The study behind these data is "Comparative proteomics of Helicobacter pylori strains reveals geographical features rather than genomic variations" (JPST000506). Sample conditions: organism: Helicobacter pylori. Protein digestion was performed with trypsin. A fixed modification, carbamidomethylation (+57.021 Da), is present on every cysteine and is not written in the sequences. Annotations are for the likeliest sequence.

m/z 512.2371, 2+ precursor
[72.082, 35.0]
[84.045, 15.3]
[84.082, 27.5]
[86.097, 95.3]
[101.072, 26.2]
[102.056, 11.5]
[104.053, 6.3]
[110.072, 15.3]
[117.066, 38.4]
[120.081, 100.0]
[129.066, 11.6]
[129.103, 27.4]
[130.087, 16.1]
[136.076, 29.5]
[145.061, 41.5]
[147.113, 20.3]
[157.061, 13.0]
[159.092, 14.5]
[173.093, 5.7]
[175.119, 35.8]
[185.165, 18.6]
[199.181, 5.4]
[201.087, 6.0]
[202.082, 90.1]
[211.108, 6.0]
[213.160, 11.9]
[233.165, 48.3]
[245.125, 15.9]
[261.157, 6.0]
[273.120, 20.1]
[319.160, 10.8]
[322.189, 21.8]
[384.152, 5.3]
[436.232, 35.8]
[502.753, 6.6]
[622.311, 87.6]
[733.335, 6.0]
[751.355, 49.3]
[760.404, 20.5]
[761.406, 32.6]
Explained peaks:
y1 +R 175.119
y2 +F 322.189
y3 +N 436.232
y4 +W 622.311
y5 +E 751.355
b2 +SG 145.061
b3 +G 202.082
b4 +A 273.120
b5-H2O 384.152
a2 117.066
a4 245.125
internal-GA-CO 101.072
internal-GA 129.066
internal-AE-CO 173.093
internal-AE 201.087
E-H2O immonium 84.045
E immonium 102.056
F immonium 120.081
W immonium 159.092
Suggested sequence: SGGAEWNFR
Confidence: 99%
Other possibilities: none found
Chemical formula: C45H62N14O14; Precursor mass error: +2.6 ppm; Backbone bonds with an ion: 7 of 8; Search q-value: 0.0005; From protein: Flagellar hook protein FlgE (flgE, P50610); Observed mass: 1022.460 Da